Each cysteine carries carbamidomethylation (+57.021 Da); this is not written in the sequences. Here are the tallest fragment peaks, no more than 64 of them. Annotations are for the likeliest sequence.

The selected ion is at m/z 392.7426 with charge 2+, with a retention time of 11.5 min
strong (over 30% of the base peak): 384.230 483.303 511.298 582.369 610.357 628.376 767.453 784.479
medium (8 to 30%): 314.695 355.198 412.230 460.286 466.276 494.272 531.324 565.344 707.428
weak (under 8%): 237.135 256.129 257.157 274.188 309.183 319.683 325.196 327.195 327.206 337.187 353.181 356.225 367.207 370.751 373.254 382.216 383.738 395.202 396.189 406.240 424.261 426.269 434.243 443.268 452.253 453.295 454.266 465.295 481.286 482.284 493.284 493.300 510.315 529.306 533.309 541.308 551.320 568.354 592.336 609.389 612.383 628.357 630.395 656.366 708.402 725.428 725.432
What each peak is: 274.188 [y2], 373.254 [y3], 460.286 [y4], 531.324 [y5], 628.376 [y6], 314.695 [y6 2+], 325.196 [b3], 412.230 [b4], 511.298 [b5], 610.357 [b6], 257.157 [y2-NH3], 356.225 [y3-NH3], 237.135 [b2-NH3], 395.202 [b4-NH3], 493.284 [b5-H2O], 494.272 [b5-NH3], 483.303 [a5], 582.369 [a6], 383.738 [parent-H2O 2+], 384.230 [parent-NH3 2+], 784.479 [parent], 256.129 [int(PAS)], 355.198 [int(PASV)], 454.266 [int(PASVV)]
Ranked matches:
- RPASVVR [99%]
Mods: none
Chemical formula: C33H61N13O9
Monoisotopic mass: 783.4715 Da
Bond coverage: 6 of 6
Organism: Caulobacter vibrioides

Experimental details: The sample comes from Caulobacter vibrioides NA1000. The study examines how Caulobacter vibrioides delivers copper to its aa3-type and cbb3-type cytochrome c oxidases, including the roles of the FixI ATPase, the PccA chaperone, CtaG and the outer membrane receptor TccA. Label-free proteomics compared whole-cell proteomes of wild type and Cu-trafficking or oxidase mutants, and of cells grown aerobically or microaerobically in PYE medium. Sample details: strain: NA1000; material: whole cells. Proteins were cut into peptides with trypsin. Instrument of acquisition: timsTOF Pro.